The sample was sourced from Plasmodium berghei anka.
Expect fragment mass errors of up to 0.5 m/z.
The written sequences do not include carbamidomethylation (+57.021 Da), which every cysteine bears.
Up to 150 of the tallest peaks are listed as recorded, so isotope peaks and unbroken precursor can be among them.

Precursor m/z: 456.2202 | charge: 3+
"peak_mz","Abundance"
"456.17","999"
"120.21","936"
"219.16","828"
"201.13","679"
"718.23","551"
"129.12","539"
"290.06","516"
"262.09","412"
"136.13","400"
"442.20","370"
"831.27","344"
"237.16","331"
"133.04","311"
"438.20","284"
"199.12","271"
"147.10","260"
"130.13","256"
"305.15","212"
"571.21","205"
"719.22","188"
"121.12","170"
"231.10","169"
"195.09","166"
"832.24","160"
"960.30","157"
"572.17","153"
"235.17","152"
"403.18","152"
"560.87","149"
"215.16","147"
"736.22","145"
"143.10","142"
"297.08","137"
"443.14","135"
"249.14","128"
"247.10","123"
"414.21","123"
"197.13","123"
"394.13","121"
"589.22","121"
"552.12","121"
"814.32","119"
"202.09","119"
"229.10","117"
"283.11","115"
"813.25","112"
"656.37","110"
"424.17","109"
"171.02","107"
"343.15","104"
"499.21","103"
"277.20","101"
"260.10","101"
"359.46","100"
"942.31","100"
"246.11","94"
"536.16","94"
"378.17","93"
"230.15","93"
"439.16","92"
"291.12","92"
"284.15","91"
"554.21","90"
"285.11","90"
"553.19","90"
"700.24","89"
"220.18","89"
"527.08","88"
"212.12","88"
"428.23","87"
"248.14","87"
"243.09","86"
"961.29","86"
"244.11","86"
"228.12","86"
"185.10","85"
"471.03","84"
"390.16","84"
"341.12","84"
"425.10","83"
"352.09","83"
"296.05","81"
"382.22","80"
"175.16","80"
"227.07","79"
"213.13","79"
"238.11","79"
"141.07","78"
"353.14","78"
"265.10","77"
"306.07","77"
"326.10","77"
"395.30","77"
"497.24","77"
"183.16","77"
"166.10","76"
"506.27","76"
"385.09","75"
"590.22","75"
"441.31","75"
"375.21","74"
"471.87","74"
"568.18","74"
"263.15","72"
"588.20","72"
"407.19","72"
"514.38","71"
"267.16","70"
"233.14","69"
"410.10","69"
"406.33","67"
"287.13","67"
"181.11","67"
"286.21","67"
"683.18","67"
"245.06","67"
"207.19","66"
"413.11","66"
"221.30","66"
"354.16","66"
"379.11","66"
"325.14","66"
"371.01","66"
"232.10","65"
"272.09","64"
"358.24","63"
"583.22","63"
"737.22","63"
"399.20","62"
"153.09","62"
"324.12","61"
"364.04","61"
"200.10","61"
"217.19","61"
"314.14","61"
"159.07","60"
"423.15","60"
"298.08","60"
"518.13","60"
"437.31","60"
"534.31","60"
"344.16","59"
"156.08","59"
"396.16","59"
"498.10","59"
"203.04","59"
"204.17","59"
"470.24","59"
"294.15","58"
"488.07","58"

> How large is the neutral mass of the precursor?
By the relation M = (m/z − 1.00728) × 3, M is 1365.639 Da.

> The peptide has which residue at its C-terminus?
K (lysine).

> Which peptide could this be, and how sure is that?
{"FVCEIFEHGTK": 0.99}

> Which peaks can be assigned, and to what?
120.21 = imm. F | 129.12 = y(1)-H2O | 147.10 = y(1) | 219.16 = a(2) | 229.10 = b(2)-H2O | 247.10 = b(2) | 287.13 = y(3)-H2O | 305.15 = y(3) | 442.20 = y(4) | 443.14 = y(4) iso1 | 518.13 = b(4)-H2O | 536.16 = b(4) | 571.21 = y(5) | 718.23 = y(6) | 719.22 = y(6) iso1 | 831.27 = y(7) | 832.24 = y(7) iso1 | 960.30 = y(8) | 961.29 = y(8) iso1

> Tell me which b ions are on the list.
b2 and b4.